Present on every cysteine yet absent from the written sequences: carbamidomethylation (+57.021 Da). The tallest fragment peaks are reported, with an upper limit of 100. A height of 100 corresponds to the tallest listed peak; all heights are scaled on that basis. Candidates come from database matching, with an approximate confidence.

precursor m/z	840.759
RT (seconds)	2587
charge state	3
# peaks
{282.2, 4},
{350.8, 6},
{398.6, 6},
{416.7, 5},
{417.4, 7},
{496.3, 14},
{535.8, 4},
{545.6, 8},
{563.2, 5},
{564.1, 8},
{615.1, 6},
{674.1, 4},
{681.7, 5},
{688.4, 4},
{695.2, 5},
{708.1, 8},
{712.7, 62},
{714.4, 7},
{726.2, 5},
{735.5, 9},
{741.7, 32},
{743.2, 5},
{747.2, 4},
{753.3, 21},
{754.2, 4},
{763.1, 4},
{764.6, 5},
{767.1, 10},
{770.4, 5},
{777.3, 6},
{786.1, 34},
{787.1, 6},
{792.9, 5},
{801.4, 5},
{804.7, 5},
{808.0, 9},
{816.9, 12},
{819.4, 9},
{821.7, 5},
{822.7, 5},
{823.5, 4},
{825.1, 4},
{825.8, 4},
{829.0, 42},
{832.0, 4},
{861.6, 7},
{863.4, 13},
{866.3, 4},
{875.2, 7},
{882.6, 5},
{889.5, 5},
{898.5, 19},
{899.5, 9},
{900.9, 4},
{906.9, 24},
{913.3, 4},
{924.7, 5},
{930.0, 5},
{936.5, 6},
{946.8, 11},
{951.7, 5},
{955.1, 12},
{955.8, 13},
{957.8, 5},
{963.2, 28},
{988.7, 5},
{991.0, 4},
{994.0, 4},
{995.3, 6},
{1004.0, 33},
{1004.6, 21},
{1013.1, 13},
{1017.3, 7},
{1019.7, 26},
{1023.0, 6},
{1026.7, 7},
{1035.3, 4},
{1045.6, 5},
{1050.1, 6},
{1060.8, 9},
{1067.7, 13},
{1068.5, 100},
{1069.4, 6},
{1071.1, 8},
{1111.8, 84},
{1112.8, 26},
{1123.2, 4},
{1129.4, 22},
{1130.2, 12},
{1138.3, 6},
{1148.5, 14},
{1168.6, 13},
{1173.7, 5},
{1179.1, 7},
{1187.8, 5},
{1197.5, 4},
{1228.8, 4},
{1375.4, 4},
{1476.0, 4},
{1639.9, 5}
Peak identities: b3-17 (282.2), y4 (496.3), y10^2 (564.1), y11^2 (615.1), y18^3 (712.7), y13^2 (735.5), y19^3 (741.7), y14-18^2 (808.0), y14^2 (816.9), y15^2 (898.5), y16^2 (955.1), b17^2 (955.8), b18-18^2 (1004.0), b18^2 (1013.1), y17^2 (1019.7), b19-18^2 (1060.8), y18^2 (1068.5), y19^2 (1111.8), b20^2 (1138.3)
Best match: QGISPELYYQITGTTEKDLHVQ (confidence 99%)
Mods: none; Monoisotopic mass: 2519.2544 Da; Backbone bonds with an ion: 12 of 21; Protein: Trigger factor (tig, A0A2T5ILQ5); Protein's organism: Trichococcus patagoniensis; Cleavage: one end was not made by the enzyme; Order not shown by the fragments: Q1-I3, Q10-I11, G13-K17, L19-H20, V21-Q22

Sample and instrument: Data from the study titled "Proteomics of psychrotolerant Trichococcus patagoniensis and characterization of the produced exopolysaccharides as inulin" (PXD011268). The biological source of the sample is Trichococcus patagoniensis. Sample details: strain: DSM 18806T; material: cells; treatment: growth at 30 °C; extract: French press lysate, in-gel tryptic digest; fraction: gel slice b. Proteolysis was carried out with trypsin. Fragmentation: CID; instrument: LTQ Orbitrap. Fragment masses are of low resolution, good to about 0.5 m/z.